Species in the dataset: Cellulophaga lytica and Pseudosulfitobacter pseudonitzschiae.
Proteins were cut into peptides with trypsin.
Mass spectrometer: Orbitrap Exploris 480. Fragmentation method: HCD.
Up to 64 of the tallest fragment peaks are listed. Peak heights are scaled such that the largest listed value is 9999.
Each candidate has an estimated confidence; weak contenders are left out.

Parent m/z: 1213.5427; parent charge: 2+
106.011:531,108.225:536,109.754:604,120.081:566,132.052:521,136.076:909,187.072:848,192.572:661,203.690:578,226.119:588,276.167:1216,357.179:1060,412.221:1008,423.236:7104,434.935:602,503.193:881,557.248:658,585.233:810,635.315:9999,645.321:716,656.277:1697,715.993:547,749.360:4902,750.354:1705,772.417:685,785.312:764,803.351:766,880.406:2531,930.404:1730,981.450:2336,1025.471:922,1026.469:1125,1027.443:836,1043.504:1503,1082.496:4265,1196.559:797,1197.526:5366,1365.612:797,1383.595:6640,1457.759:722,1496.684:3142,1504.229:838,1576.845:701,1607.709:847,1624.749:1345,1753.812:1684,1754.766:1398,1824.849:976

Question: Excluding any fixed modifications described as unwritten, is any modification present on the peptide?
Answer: No reportable modification.

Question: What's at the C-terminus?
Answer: T, threonine.

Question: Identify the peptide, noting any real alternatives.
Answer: GLGEMNAEQLWDTTMNPDFRT
Confidence in the match: near certain, 99%

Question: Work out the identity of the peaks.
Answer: y2 = 276.167, y3 = 423.236, y5 = 635.315, y6 = 749.360, y7 = 880.406, y8 = 981.450, y9 = 1082.496, y10 = 1197.526, y11 = 1383.595, y12 = 1496.684, y13 = 1624.749, y14 = 1753.812, y15 = 1824.849, b4 = 357.179, b9 = 930.404, y11-H2O = 1365.612, y13-NH3 = 1607.709, b6-NH3 = 585.233, b7-NH3 = 656.277, b8-NH3 = 785.312, b10-H2O = 1025.471, b10-NH3 = 1026.469, internal-GE = 187.072, imm. F = 120.081

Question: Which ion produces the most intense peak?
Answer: The ion y5 accounts for m/z 635.315: the last 5 residues (PDFRT), charge 1+.

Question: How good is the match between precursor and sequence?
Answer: The computed m/z is 1213.5412; the error is therefore +1.2 ppm.

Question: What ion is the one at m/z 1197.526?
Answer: Peak m/z 1197.526 -> y10: the last 10 residues (DTTMNPDFRT), charge 1+.

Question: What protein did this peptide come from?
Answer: DNA gyrase subunit B (gyrB, F0RGC0, Cellulophaga lytica), residues 584 to 604.